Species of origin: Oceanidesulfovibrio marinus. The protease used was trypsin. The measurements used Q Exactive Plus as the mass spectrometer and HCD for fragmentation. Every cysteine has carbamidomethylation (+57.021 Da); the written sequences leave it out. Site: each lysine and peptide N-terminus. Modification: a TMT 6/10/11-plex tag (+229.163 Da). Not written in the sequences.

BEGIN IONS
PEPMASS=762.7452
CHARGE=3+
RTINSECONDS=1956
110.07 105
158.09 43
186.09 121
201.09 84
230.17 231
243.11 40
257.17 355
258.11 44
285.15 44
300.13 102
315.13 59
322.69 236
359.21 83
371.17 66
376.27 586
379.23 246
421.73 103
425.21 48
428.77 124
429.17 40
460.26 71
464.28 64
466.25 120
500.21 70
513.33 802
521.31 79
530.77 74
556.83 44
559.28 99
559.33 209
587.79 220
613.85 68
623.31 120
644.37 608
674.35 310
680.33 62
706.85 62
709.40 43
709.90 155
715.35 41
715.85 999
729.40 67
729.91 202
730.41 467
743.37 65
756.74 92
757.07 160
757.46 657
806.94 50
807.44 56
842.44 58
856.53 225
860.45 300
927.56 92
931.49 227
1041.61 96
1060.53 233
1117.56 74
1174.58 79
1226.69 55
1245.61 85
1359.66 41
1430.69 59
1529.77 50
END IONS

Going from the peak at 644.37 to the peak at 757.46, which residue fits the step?
Delta = 113.09; match: leucine or isoleucine (L/I) (residue mass 113.08).

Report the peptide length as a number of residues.
Number of residues: 18.

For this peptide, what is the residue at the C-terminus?
Lysine, i.e. K.

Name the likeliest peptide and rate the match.
ETVN[+0.9840]SVAEGGANAVLMHK (prob. 99%)

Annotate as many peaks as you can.
Imm-H = 110.07, AN-CO internal = 158.09, AN internal = 186.09, AE internal = 201.09, whole tag = 230.17, GAN internal = 243.11, y2++ = 257.17, AEG internal = 258.11, NAV internal = 285.15, GGAN internal = 300.13, AEGG internal = 315.13, y3++ = 322.69, b1 = 359.21, y1 = 376.27, y4++ = 379.23, y5++ = 428.77, b2 = 460.26, y6++ = 464.28, y2 = 513.33, y7++ = 521.31, y8++ = 556.83, b3 = 559.33, y10++ = 613.85, y3 = 644.37, b4 = 674.35, b5-H2O = 743.37, precursor-H2O+++ = 756.74, precursor-NH3+++ = 757.07, y4 = 757.46, y14++ = 806.94, y14++ M+1 = 807.44, b6-H2O = 842.44, y5 = 856.53, b6 = 860.45, y6 = 927.56, b7 = 931.49, y7 = 1041.61, b8 = 1060.53, b9 = 1117.56, b10 = 1174.58, y10 = 1226.69, b11 = 1245.61, b12 = 1359.66, b13 = 1430.69, b14 = 1529.77